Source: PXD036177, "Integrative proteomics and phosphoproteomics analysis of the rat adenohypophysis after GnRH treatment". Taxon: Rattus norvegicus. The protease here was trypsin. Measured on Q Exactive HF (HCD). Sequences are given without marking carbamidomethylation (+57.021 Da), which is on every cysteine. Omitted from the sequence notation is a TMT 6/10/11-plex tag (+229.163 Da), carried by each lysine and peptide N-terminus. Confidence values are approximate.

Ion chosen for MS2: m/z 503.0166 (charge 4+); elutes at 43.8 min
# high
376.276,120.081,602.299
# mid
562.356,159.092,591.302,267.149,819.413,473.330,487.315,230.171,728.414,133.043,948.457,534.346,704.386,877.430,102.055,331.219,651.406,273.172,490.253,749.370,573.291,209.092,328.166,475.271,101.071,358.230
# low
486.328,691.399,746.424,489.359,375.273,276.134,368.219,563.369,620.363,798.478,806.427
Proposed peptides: {"QEDFQLLCPDGTK": 0.99}
Theoretical neutral mass: 2008.0341 Da; Mass error: +1.6 ppm; Intensity explained: 56%; Bonds covered: 7 of 12; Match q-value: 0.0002; Observed mass: 2008.037 Da
Peak assignments: 101.07: Imm-Q; 102.06: Imm-E; 120.08: Imm-F; 133.04: Imm-C(cam); 230.17: tag ion; 276.13: internal FQ; 358.23: b1; 376.28: y1; 534.35: y3; 602.30: b3; 704.39: y10(2+); 728.41: y5-18; 746.42: y5; 749.37: b4; 877.43: b5